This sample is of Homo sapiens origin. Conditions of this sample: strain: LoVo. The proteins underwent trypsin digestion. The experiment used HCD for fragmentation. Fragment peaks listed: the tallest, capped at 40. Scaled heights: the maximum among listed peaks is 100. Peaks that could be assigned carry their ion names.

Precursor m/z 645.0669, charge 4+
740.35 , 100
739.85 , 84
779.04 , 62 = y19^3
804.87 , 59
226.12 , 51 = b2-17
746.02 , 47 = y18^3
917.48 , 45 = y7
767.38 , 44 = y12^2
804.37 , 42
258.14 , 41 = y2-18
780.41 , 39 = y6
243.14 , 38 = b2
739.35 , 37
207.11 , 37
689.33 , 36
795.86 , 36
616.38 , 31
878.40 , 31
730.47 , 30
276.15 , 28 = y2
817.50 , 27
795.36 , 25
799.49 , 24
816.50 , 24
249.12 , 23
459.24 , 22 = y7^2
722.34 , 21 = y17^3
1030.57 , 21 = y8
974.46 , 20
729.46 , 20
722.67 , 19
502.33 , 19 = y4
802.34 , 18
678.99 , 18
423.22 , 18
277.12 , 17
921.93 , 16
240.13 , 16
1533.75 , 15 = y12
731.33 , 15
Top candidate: (+43.01)-AKVAMSHFEPNEYIHYDLLEK
Confidence in the match: very likely
Next best: nothing close
PTMs: carbamylation on the N-terminus
Molecular formula: C117H173N29O35S
Monoisotopic mass: 2576.2370 Da
Precursor mass error: +0.6 ppm
Explained intensity: 37%
Species: Homo sapiens
Stretches of unproven order: A1-K2, M5-E9, P10-Y13, Y16-D17, E20-K21